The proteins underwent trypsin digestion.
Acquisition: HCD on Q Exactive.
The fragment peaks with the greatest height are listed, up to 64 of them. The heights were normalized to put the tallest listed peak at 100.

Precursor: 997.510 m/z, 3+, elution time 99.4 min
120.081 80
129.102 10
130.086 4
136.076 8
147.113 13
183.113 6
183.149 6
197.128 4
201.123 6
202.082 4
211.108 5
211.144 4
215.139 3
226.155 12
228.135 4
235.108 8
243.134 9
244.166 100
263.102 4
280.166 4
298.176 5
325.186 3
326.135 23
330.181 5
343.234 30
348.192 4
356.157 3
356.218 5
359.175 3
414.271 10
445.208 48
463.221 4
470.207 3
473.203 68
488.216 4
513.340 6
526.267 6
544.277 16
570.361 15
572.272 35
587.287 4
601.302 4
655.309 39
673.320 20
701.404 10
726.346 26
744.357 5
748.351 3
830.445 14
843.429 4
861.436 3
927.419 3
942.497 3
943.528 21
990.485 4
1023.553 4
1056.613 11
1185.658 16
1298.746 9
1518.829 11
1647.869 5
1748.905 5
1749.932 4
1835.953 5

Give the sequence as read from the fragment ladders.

Taking the precursor at m/z 997.510 with its charge of 3+, we get a neutral mass of 2989.508 Da.

y ions: C-terminus first, starting mass water plus a proton (19.018):
y1 147.113: +128.095 = K
y2 244.166: +97.053 = P
y3 343.234: +99.068 = V
y4 414.271: +71.037 = A
y5 513.340: +99.069 = V
y6 570.361: +57.021 = G
y7 701.404: +131.043 = M
y8 830.445: +129.041 = E
y9 943.528: +113.083 = L/I
y10 1056.613: +113.085 = L/I
y11 1185.658: +129.045 = E
y12 1298.746: +113.088 = L/I
y14 1518.829: +220.083 = perhaps G + Y (order unknown)
y15 1647.869: +129.040 = E
y16 1748.905: +101.036 = T
y17 1835.953: +87.048 = S
From the end of the y ladder to the whole peptide (MH+): 1154.56 = residues not identified by this step

b ions in order from the N-terminus, measured from a proton (1.007):
b(n) 211.108: +210.101 = residues not identified by this step
b(n) 326.135: +115.027 = D
b(n) 473.203: +147.068 = F
b(n) 572.272: +99.069 = V
b(n) 673.320: +101.048 = T
b(n) 744.357: +71.037 = A

Joining the ladders at b 744.357 and y 1835.953: 411.21 = residues not identified by this step

Combined: [gap 210.101]DFVTA[gap 411.21]STE[gap 220.083]LELLEMGVAVPK. These steps give only the mass of each gap. L = Leu or Ile.

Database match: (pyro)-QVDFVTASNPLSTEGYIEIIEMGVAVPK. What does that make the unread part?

210.101: (pyro)-QV, 210.100 by calculation
411.21: SNPL, 411.212 by calculation
220.083: GY, 220.085 by calculation
Whole peptide: calculated 2989.499 Da, measured 2989.508.

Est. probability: 0.99
Explained peaks:
  244.166 y2
  120.081 F immonium
  473.203 b4
  445.208 a4
  655.309 b6-H2O
  572.272 b5
  343.234 y3
  726.346 b7-H2O
  326.135 b3
  943.528 y9
  673.320 b6
  544.277 a5
  1185.658 y11
  570.361 y6
  830.445 y8
  147.113 y1
  226.155 y2-H2O
  1518.829 y14
  1056.613 y10
  414.271 y4
  129.102 y1-H2O
  701.404 y7
  1298.746 y12
  243.134 internal-IE
  136.076 Y immonium
  235.108 internal-DF-CO
  183.113 a2
  183.149 internal-PL-CO
  513.340 y5
  201.123 internal-VT
  744.357 b7
  330.181 internal-FVT-H2O
  298.176 internal-PLS
  1835.953 y17
  1647.869 y15
  211.108 b2
  1748.905 y16
  356.218 internal-IEI
  1023.553 y19²⁺
  463.221 internal-DFVT
  263.102 internal-DF
  348.192 internal-FVT
  130.086 y1-NH3
  197.128 internal-VP
  202.082 internal-SN
  211.144 internal-PL
  280.166 internal-PLS-H2O
  228.135 internal-GVA
  359.175 internal-MGVA
  325.186 internal-NPL
  927.419 b9-H2O
  215.139 internal-IE-CO